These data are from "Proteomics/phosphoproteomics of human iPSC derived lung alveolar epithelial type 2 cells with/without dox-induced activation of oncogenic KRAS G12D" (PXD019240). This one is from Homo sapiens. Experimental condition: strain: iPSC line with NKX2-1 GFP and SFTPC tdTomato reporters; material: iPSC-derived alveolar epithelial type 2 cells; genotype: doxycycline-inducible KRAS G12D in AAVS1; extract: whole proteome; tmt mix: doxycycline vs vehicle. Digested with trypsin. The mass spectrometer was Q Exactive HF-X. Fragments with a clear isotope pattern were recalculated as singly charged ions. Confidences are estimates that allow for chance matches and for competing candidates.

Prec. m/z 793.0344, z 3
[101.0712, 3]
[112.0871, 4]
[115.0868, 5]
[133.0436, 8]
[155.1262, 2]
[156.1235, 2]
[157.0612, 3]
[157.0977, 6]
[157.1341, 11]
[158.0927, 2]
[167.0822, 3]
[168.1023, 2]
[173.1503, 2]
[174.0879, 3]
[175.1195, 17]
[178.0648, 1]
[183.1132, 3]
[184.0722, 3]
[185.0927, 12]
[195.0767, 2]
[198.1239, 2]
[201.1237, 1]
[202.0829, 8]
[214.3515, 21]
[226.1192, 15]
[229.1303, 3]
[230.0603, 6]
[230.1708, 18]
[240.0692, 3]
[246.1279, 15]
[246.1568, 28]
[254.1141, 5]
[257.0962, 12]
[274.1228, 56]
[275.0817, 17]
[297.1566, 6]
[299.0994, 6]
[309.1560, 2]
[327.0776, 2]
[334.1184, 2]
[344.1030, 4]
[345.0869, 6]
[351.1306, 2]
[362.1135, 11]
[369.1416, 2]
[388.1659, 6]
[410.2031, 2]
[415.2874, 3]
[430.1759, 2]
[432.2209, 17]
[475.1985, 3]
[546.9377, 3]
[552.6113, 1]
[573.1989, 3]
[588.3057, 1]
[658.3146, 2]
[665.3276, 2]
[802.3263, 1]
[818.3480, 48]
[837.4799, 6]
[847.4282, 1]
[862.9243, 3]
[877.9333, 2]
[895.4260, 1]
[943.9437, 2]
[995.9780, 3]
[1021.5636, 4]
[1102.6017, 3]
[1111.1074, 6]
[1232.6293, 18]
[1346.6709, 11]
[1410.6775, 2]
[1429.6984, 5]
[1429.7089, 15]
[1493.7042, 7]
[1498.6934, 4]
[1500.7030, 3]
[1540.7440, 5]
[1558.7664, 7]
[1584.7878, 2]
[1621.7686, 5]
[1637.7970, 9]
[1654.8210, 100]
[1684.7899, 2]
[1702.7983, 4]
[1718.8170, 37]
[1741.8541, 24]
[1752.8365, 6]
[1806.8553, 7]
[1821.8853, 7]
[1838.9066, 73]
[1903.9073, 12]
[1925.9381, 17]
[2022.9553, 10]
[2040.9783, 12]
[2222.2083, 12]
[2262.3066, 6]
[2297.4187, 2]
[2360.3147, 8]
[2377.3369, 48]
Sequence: LC(cam)NSPSPQM(ox)NGK(tmt)PC(cam)EGEAR, probability 0.99
Modified residues: carbamidomethylation on C2, oxidation on M9, a TMT 6/10/11-plex tag on K12 and carbamidomethylation on C14
Chemical formula: C92[13C]4H158N29[15N]O34S3
Calculated mass: 2376.0823 Da
Cleavages seen: 13 of 18
From protein: Thrombospondin-1 (THBS1, P07996)
Species: Homo sapiens
Residues the ladder does not order: L1-C2, P5-S6, P13-E15, G16-E17
Identified fragments: 175.12 (y1) | 246.16 (y2) | 432.22 (y4) | 818.35 (y7) | 588.31 (y8²⁺) | 1232.63 (y9) | 1346.67 (y10) | 1493.70 (y11) | 1621.77 (y12) | 1718.82 (y13) | 274.12 (b2) | 388.17 (b3) | 475.20 (b4) | 158.09 (y1-NH3) | 229.13 (y2-NH3) | 665.33 (y10-NH3²⁺) | 1429.71 (y11-CH4SO) | 1654.82 (y13-CH4SO) | 1741.85 (y14-CH4SO) | 1838.91 (y15-CH4SO) | 1925.94 (y16-CH4SO) | 1752.84 (b14-CH4SO) | 246.13 (a2) | 344.10 (internal-C(cam)NS-H2O) | 362.11 (internal-C(cam)NS) | 410.20 (internal-PSPQ) | 573.20 (internal-PC(cam)EGE) | 101.07 (Q immonium) | 112.09 (R-NH3 immonium) | 133.04 (C(cam) immonium) | 230.17 (intact tag)